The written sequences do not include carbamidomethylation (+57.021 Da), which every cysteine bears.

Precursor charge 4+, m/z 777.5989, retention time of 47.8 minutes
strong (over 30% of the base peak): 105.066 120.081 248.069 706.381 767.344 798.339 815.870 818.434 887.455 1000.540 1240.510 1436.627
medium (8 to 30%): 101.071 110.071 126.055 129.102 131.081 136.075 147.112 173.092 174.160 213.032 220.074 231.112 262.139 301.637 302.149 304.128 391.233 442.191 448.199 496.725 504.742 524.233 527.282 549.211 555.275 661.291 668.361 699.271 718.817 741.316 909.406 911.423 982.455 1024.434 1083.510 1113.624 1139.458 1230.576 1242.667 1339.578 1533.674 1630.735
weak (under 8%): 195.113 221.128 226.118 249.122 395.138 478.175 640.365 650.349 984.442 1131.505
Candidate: SCFTALGPDEHYVPPPVTDDTFHFDDK (confident)
Precursor neutral mass: 3106.366 Da
Peak labels:
110.071  imm(H)
120.081  imm(F)
129.102  y1-H2O
136.075  imm(Y)
147.112  y1
173.092  int TA
195.113  int PP
220.074  a2
221.128  int FT-CO
231.112  int FT-H2O
248.069  b2
249.122  int FT
262.139  y2
391.233  int VPPP
395.138  b3
478.175  b4-H2O
524.233  y4
549.211  b5-H2O
661.291  y5
718.817  y12²⁺
741.316  int PDEHYV
767.344  y13²⁺
815.870  y14²⁺
909.406  y7
1024.434  y8
1139.458  y9
1240.510  y10
1339.578  y11
1436.627  y12
1533.674  y13
1630.735  y14

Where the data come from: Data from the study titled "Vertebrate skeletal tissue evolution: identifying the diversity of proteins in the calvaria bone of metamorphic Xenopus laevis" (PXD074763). Sampled organism(s): Xenopus laevis. Sample conditions: material: calvaria bone (frontoparietal); time: stage NF60 (metamorphic tadpole). Protein cleavage by trypsin. Run on Q Exactive HF-X, fragmented with HCD.